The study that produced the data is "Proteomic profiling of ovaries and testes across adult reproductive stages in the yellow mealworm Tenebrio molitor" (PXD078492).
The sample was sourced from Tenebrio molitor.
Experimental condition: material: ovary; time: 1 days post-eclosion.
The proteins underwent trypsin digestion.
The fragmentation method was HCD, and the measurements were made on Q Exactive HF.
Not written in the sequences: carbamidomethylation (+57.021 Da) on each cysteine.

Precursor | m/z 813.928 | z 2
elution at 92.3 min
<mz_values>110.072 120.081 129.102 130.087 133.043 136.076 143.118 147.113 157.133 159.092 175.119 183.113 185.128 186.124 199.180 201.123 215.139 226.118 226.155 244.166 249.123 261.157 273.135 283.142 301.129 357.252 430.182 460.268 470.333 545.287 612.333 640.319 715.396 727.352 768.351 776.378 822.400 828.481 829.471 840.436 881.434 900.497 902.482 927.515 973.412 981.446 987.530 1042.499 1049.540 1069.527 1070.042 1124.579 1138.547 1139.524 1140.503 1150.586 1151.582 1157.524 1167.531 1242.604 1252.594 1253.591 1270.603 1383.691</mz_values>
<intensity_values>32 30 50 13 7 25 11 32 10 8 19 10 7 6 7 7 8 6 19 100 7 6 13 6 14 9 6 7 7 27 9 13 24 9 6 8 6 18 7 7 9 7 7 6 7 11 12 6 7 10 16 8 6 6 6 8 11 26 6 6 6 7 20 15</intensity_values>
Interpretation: ALGNFHSLSDDILPK (prob. 0.99)
Mods: none | Calculated monoisotopic mass: 1625.8413 Da | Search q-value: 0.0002 | Organism: Tenebrio molitor | Order not shown by the fragments: A1-L2, G3-H6, S9-D10
Peak identities: 110.072 (Imm-H), 120.081 (Imm-F), 129.102 (y1-H2O), 130.087 (y1-NH3), 147.113 (y1), 157.133 (a2), 183.113 (int SL-H2O), 185.128 (b2), 201.123 (int SL), 226.155 (y2-H2O), 244.166 (y2), 357.252 (y3), 470.333 (y4), 640.319 (b6), 727.352 (b7), 840.436 (b8), 900.497 (y8), 987.530 (y9), 1042.499 (b10), 1139.524 (b11-H2O), 1140.503 (b11-NH3), 1157.524 (b11), 1242.604 (a12), 1252.594 (b12-H2O), 1253.591 (b12-NH3), 1270.603 (b12), 1383.691 (b13)